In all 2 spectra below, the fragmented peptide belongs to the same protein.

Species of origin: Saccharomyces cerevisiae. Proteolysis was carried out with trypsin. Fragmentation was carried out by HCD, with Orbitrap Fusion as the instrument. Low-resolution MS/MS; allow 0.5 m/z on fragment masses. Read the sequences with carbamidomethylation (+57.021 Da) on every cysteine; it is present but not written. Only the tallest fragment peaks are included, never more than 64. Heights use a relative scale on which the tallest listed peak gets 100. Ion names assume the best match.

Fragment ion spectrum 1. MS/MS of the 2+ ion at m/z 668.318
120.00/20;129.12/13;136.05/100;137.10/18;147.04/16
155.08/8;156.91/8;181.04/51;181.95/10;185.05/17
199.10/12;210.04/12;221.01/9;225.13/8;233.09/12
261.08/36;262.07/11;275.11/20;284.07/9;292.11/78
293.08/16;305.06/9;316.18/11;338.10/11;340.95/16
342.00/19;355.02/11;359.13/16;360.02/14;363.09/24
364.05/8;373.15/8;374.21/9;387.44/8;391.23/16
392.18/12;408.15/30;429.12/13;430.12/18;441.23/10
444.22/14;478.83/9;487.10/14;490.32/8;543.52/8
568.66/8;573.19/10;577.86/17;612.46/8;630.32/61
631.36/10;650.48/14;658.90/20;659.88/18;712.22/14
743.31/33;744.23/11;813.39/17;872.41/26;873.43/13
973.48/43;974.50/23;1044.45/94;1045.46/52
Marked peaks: 185.05 is y1+ | 316.18 is y2+ | 444.22 is y3+ | 573.19 is y4+ | 630.32 is y5+ | 743.31 is y6+ | 872.41 is y7+ | 973.48 is y8+ | 1044.45 is y9+ | 292.11 is b2+ | 363.09 is b3+ | 275.11 is b2-NH3+ | 364.05 is b3+ isotope | 631.36 is y5+ isotope | 744.23 is y6+ isotope | 873.43 is y7+ isotope | 974.50 is y8+ isotope | 1045.46 is y9+ isotope
Possible identities:
1. YQATELGEQMR(+10) - 99%

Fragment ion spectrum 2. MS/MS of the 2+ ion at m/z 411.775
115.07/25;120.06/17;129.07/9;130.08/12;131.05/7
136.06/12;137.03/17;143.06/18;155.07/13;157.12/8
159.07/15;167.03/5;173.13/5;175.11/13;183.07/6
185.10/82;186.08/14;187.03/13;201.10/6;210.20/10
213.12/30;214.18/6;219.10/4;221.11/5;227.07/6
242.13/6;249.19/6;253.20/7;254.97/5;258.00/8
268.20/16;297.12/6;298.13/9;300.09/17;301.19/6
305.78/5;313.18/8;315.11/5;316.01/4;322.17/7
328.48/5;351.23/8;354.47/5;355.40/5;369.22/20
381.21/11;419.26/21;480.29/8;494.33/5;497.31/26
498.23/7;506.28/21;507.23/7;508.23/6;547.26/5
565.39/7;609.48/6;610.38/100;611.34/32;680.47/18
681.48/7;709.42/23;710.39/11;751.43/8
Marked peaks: 369.22 is y3+ | 497.31 is y4+ | 249.19 is y4++ | 610.38 is y5+ | 305.78 is y5++ | 709.42 is y6+ | 213.12 is b2+ | 167.03 is y1-H2O+ | 351.23 is y3-H2O+ | 480.29 is y4-NH3+ | 185.10 is y1+ or a2+ | 298.13 is y2+ or a3+ | 498.23 is y4+ isotope | 611.34 is y5+ isotope | 710.39 is y6+ isotope
Possible identities:
1. IVLQALR(+10) - 99%

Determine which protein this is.
Inositol hexakisphosphate and diphosphoinositol-pentakisphosphate kinase (VIP1, Q06685).

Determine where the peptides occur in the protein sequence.
IVLQALR (587-593), YQATELGEQMR (655-665).

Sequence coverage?
18 of 1146 residues (2%).